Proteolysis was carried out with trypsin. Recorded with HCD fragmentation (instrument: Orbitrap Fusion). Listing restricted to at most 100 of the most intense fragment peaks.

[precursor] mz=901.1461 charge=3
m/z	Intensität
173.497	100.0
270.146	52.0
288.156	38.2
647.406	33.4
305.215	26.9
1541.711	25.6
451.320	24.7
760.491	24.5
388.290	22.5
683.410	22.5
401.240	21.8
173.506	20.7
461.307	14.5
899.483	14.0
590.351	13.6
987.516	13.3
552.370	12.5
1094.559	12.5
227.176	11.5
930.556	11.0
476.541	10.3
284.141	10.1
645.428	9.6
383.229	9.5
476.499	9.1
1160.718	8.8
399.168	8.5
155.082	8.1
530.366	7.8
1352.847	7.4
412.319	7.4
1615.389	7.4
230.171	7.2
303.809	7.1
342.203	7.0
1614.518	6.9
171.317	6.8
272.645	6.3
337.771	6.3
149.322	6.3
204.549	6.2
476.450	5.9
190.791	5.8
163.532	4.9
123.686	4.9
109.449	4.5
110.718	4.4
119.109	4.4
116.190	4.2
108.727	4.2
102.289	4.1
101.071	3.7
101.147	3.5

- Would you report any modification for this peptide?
  Yes, the peptide has a TMTpro tag on K8 and a TMTpro tag on K18.

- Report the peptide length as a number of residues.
  It contains 18 residues.

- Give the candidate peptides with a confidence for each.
  SSILLDVK[+304.2071]PWDDETDMTK[+304.2071] (high, 99%)

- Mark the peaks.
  {"y1": 451.320, "y2": 552.370, "y3": 683.410, "y3++": 342.203, "y5": 899.483, "y10": 1541.711, "y11++": 987.516, "y13++": 1094.559, "b3": 288.156, "b4": 401.240, "b8": 1160.718, "b3-H2O": 270.146, "b4-H2O": 383.229, "internal-PWD": 399.168, "internal-DVK[+304.2071]": 647.406, "internal-LDVK[+304.2071]": 760.491, "tag ion": 305.215}

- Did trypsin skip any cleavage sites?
  There are none.

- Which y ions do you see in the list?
  y1, y2, y3, y5, y10, y11 and y13.

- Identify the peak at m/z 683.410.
  The ion observed at m/z 683.410 is y3. It represents the last 3 residues (MTK), charge 1+.

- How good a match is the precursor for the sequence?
  By calculation the m/z is 901.1465, which means an error of -0.5 ppm.